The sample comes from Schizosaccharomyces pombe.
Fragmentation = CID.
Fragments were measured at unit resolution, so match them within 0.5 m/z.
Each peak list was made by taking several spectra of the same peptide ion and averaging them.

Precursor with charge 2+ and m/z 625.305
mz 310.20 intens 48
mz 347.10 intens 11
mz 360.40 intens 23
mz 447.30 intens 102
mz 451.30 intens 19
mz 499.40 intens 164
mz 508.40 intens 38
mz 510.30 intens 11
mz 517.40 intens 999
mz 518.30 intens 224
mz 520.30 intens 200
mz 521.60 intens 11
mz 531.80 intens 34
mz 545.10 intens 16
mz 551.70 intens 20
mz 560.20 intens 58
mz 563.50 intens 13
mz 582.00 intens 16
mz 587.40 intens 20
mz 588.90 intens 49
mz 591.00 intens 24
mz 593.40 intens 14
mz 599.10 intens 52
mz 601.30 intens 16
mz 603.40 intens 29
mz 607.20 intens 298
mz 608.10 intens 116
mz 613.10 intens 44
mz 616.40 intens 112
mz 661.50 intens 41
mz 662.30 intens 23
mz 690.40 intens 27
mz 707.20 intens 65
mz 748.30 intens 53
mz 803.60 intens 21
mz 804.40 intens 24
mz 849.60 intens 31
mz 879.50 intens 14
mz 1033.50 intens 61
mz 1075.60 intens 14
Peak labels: y3 at 360.40, y4 at 447.30, y5 at 560.20, y6 at 661.50, y7 at 748.30, y8 at 849.60, y10 at 1033.50, y10(2+) at 517.40, b7 at 690.40, b8 at 803.60, b11 at 1075.60, prec-18(2+) at 616.40
Suggested sequence: TDPSTSTISNAR
Estimated probability: 99%
Runners-up: none found
Formula: C49H84N16O22
Calculated mass: 1248.5946 Da